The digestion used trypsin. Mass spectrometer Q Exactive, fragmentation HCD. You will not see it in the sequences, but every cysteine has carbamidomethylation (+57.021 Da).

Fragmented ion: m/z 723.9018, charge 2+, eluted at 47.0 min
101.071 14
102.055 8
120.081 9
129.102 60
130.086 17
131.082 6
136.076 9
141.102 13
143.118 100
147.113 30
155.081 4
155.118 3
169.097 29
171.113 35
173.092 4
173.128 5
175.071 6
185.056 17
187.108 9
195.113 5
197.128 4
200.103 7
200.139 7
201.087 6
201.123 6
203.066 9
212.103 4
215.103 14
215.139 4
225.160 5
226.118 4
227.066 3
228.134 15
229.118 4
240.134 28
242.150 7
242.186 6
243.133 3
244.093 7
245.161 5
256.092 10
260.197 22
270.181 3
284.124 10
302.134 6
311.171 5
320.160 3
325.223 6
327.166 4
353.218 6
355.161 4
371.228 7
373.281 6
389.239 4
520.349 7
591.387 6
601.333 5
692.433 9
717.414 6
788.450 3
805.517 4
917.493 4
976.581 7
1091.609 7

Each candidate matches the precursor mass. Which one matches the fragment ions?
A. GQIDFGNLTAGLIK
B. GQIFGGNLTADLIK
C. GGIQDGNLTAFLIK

Select C (GGIQDGNLTAFLIK). The number of matched b and y ions is 3 for A, 3 for B and 10 for C.

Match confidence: very strong, 99%
Interpreted peaks: 147.113 y1, 260.197 y2, 373.281 y3, 520.349 y4, 591.387 y5, 692.433 y6, 805.517 y7, 976.581 y9, 1091.609 y10, 228.134 b3, 129.102 y1-H2O, 130.086 y1-NH3, 242.186 y2-H2O, 601.333 y11-H2O²⁺, 200.139 a3, 320.160 int TAF, 101.071 immonium Q, 120.081 immonium F